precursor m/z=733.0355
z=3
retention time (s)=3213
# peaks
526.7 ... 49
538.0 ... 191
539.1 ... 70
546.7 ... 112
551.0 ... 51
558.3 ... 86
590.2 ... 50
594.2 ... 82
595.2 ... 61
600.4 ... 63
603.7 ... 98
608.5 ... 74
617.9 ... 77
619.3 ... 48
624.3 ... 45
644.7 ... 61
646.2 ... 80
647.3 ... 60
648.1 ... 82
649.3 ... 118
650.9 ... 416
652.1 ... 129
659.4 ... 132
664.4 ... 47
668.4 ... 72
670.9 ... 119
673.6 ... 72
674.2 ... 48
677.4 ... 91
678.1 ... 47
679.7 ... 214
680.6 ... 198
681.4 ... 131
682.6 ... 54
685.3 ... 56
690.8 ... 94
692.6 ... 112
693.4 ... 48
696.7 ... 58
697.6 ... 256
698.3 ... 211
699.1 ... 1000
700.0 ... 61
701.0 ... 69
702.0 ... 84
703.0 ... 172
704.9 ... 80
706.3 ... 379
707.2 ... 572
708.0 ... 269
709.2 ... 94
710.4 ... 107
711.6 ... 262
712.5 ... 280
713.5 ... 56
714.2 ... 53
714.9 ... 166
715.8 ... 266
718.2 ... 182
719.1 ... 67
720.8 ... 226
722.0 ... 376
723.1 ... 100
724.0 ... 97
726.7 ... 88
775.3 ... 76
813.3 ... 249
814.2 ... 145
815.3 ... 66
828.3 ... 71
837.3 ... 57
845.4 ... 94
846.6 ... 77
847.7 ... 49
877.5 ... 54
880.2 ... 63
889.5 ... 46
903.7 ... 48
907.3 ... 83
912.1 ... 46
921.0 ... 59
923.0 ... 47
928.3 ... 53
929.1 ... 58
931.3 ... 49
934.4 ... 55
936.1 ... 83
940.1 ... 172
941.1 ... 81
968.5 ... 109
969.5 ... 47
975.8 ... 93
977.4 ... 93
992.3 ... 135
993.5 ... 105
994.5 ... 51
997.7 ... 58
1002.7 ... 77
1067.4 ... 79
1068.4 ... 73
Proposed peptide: FNGGGHINH[+57.0215]TIFWTNLSPK
Posterior probability: 25%
Could also be: FNGGGH[+57.0215]INHTIFWTNLSPK (5%); [+57.0215]-FNGGGHINHTIFWTNLSPK (5%)
The doubt is over which residue is modified.
Precursor neutral mass: 2196.085 Da
Marked peaks for the first candidate: y5 at 558.3, y6 at 659.4, y7 at 845.4, y8 at 992.3, y16^2 at 940.1, b10^2 at 546.7, b17^2 at 977.4, b11^2 or y10^2 at 603.7, y17^2 or b17-18^2 at 968.5, y8 isotope at 993.5

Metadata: Experimental condition: material: liver. Cleaved with trypsin. Fragmentation method: CID. Low-resolution MS/MS; allow 0.5 m/z on fragment masses.